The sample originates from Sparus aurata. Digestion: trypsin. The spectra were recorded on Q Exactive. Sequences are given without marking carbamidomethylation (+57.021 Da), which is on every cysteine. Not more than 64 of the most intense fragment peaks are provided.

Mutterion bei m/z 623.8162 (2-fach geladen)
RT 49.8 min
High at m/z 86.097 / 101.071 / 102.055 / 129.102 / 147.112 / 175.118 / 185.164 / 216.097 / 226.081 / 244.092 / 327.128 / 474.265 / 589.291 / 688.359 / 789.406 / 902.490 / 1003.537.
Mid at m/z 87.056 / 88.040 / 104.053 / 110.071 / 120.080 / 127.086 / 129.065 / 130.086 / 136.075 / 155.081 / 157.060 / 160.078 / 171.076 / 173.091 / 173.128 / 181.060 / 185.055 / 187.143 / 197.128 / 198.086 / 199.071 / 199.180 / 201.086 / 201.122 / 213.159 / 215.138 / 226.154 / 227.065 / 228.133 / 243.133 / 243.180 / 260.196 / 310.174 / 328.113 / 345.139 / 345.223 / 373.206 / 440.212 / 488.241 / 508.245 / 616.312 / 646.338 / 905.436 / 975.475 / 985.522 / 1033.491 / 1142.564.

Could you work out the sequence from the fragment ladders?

A neutral mass of 1245.618 Da follows from the precursor at m/z 623.8162 with charge 2+.

y series | from C-terminus | start H2O + H+ (19.018):
y1 175.118: +156.100 = R
y3 345.223: +170.105 = possibly A + V, or G + L/I
y4 474.265: +129.042 = E
y5 589.291: +115.026 = D
y6 688.359: +99.068 = V
y7 789.406: +101.047 = T
y8 902.490: +113.084 = L/I
y9 1003.537: +101.047 = T
The gap from the last y ion to the whole peptide (MH+) is 243.09, which corresponds to possibly D + Q, or E + N, or G + W

Reading from the N-terminal end, the b series starts at a proton (1.007):
b2 244.092: +243.085 = possibly D + Q, or E + N, or G + W
b3 345.139: +101.047 = T

What the steps support is {243.085}TLTVDE{170.105}R; they leave the rest open. Mass does not tell L from I, so L stands for either.

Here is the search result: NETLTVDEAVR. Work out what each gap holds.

NE weighs 243.086, for the gap of 243.085.
AV weighs 170.106, for the gap of 170.105.
Calculated mass 1245.620 Da; observed 1245.618 Da.

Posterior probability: 0.99
Annotation: 86.10 [Imm-L/I]; 87.06 [a1]; 88.04 [Imm-D]; 102.06 [Imm-E]; 173.09 [internal EA-CO]; 173.13 [internal TV-CO]; 175.12 [y1]; 187.14 [internal TL-CO]; 197.13 [internal TL-H2O]; 201.09 [internal EA]; 201.12 [internal TV]; 215.14 [internal TL]; 216.10 [a2]; 226.08 [b2-H2O]; 227.07 [b2-NH3]; 244.09 [b2]; 327.13 [b3-H2O]; 328.11 [b3-NH3]; 345.14 [b3]; 345.22 [y3]; 440.21 [b4-H2O]; 474.27 [y4]; 589.29 [y5]; 688.36 [y6]; 789.41 [y7]; 902.49 [y8]; 985.52 [y9-H2O]; 1003.54 [y9]